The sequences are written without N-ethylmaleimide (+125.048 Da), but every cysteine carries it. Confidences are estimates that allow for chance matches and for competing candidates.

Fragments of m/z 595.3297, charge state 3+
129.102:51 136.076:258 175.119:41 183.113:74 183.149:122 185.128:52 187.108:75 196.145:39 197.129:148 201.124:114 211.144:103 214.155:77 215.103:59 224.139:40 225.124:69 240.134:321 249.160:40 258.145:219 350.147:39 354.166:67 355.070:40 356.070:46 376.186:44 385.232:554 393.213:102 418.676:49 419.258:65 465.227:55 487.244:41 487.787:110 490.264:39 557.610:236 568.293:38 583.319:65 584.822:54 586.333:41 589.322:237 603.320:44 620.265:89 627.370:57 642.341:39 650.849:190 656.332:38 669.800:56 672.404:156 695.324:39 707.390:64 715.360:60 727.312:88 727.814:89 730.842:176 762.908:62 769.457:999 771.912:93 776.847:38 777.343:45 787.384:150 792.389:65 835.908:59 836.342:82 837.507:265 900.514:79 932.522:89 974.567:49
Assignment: QLEINPDHPIVETLR(+10.01) - probable, 90%
Theoretical neutral mass: 1782.9504 Da | Matched intensity: 25% | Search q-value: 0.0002 | Precursor neutral mass: 1782.967 Da | Residues the ladder does not order: Q1-L2, N5-D7, P9-I10, V11-L14
Assignments: 185.128 (y1), 214.155 (a2), 224.139 (b2-H2O), 225.124 (b2-NH3), 350.147 (int. PDH), 354.166 (b3-NH3), 419.258 (y7^2+), 465.227 (b8-H2O^2+), 487.787 (y8^2+), 584.822 (y10-H2O^2+), 589.322 (precursor-H2O^3+), 627.370 (y5), 642.341 (y11-NH3^2+), 650.849 (y11^2+), 707.390 (y12^2+), 762.908 (y13-H2O^2+), 771.912 (y13^2+), 792.389 (b7-H2O), 837.507 (y7), 974.567 (y8)

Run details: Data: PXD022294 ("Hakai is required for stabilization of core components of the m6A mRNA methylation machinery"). This sample is of Drosophila melanogaster origin. The digest was prepared with trypsin. Instrument: Q Exactive Plus, HCD.